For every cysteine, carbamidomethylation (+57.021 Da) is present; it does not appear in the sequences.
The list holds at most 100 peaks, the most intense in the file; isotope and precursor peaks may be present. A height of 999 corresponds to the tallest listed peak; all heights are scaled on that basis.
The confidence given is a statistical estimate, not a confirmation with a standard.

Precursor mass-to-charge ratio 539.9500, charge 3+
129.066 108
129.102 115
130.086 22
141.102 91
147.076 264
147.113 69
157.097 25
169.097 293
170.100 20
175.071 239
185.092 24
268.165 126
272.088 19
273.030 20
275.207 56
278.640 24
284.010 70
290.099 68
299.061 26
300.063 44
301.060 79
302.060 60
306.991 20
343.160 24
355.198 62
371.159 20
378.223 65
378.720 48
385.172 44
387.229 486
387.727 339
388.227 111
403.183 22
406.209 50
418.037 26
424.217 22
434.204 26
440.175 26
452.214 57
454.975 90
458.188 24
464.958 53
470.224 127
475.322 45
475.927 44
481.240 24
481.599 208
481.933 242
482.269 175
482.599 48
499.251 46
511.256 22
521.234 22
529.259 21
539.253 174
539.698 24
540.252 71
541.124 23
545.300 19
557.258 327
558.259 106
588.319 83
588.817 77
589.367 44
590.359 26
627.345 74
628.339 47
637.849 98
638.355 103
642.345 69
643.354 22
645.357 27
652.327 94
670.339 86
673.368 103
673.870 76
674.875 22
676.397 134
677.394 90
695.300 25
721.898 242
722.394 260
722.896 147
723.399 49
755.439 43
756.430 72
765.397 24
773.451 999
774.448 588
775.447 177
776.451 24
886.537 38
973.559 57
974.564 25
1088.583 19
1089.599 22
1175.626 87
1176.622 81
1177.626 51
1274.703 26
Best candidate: SSPAVSDSLPSNSLKK picked at isotope +1 (prob. 0.90)
Mods: none
Theoretical neutral mass: 1615.8417 Da
Intensity explained: 80%
Protein's organism: Homo sapiens
Measured neutral mass: 1616.828 Da (M+1 peak)
Stretches of unproven order: S13-L14
Peak annotations:
y7: 773.451
y7 isotope: 774.448
y7^2: 387.229
y7^2 isotope: 387.727
int. PAVSDS: 557.258
int. PA: 169.097
a2: 147.076
y14^2 isotope: 722.394
y14^2: 721.898
y14^3 isotope: 481.933
b2: 175.071
y14^3: 481.599
y7 2nd isotope: 775.447
y14^3 2nd isotope: 482.269
y14^2 2nd isotope: 722.896
y6: 676.397
int. PAVSD: 470.224
int. PAV: 268.165
y1-H2O: 129.102
y7^2 2nd isotope: 388.227
int. PAVSDS isotope: 558.259
y12^2 isotope: 638.355
y13^2: 673.368
y12^2: 637.849
int. PA-CO: 141.102
y11: 1175.626
y11^2: 588.319
y11 isotope: 1176.622
y11^2 isotope: 588.817
y13^2 isotope: 673.870
int. PSNSLK: 627.345
y7-NH3: 756.430
y1: 147.113
int. SDS: 290.099
y7-H2O^2: 378.223
int. SPAV: 355.198
y9: 973.559
y2: 275.207
y11 2nd isotope: 1177.626
y14^2 3rd isotope: 723.399
y14^3 3rd isotope: 482.599
int. PSNSL: 499.251
y4: 475.322
y5: 589.367
y7-H2O: 755.439
y8: 886.537
y12: 1274.703
y9 isotope: 974.564
int. SP-CO: 157.097
b4: 343.160
y7 3rd isotope: 776.451
int. SP: 185.092
b5-H2O: 424.217
int. SDSL: 403.183
b6-H2O: 511.256
y1-NH3: 130.086
b6: 529.259
int. PA isotope: 170.100
y10: 1088.583
int. SDS-H2O: 272.088

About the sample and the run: Taxonomy: Homo sapiens. Ions fragmented via HCD.